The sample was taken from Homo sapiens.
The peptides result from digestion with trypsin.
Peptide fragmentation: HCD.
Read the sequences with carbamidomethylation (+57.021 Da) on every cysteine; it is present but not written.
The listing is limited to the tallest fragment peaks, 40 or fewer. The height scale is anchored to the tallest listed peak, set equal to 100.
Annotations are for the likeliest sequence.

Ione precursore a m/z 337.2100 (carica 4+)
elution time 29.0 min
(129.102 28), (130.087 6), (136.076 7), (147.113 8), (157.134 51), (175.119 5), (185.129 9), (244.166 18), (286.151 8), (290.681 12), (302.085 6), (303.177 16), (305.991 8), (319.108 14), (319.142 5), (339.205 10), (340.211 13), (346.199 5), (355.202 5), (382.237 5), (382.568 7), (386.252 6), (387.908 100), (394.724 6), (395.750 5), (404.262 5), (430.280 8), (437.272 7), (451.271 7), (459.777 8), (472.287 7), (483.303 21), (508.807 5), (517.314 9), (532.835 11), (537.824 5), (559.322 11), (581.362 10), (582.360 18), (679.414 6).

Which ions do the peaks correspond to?
| m/z | ion |
|---|---|
| 129.102 | y1-H2O |
| 130.087 | y1-NH3 |
| 147.113 | y1 |
| 157.134 | a2 |
| 185.129 | b2 |
| 244.166 | y2 |
| 339.205 | PLQ internal |
| 340.211 | y6^2 |
| 355.202 | y3-NH3 |
| 386.252 | TRK internal |
| 387.908 | y10^3 |
| 395.750 | y7-NH3^2 |
| 404.262 | y7^2 |
| 483.303 | PTRK internal |
| 532.835 | y9^2 |
| 581.362 | y10^2 |
| 582.360 | y5 |
| 679.414 | y6 |

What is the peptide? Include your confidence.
{"ALPTRKPPLQPK": "90%"}

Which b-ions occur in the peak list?
b2.